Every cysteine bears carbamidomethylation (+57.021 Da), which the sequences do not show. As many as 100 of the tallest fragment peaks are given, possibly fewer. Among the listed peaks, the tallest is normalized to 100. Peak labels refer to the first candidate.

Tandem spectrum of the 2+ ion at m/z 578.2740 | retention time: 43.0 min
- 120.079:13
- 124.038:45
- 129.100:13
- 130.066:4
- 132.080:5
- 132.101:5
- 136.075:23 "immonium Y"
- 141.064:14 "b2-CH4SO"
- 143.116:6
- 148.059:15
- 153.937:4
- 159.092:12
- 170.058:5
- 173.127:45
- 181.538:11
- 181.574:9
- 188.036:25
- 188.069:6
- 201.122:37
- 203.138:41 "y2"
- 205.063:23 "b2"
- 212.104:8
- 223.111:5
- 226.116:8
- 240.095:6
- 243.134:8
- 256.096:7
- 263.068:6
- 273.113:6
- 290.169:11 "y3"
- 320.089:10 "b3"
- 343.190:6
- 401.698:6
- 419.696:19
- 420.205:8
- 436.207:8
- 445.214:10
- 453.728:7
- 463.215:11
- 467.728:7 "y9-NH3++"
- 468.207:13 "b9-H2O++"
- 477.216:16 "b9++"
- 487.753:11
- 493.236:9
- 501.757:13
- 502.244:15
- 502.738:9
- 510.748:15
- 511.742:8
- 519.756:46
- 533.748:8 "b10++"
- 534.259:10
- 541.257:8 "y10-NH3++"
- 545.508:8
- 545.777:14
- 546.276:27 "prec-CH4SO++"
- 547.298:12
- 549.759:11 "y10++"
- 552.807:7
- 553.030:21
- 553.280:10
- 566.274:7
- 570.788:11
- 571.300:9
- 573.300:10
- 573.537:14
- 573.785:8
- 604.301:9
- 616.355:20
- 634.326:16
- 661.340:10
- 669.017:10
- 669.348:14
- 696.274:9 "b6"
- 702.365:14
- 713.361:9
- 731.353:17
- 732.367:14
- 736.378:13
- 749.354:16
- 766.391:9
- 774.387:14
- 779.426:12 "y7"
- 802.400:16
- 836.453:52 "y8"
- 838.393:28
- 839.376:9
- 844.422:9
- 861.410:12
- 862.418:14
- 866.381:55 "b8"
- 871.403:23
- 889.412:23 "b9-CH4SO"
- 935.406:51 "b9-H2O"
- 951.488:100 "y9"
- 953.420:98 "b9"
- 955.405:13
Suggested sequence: GM[Oxidation]DGYRGISLA
Posterior probability: 0.99
Not ruled out: none
Monoisotopic mass: 1154.5390 Da
Intensity explained: 39%
Backbone bonds with an ion: 8 of 10
From protein: Lysozyme C (LYZ, P61626)
Protein positions: 34-44
Residues the ladder does not order: Y5-R6, G7-I8

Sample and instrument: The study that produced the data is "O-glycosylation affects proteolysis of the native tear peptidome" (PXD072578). Taxon: Homo sapiens. The sample: material: tear fluid; extract: endogenous peptides (10 kDa filtrate). No enzymatic digestion preceded the measurement of these peptides. Mass spectrometer: Orbitrap Eclipse. Fragmentation method: HCD.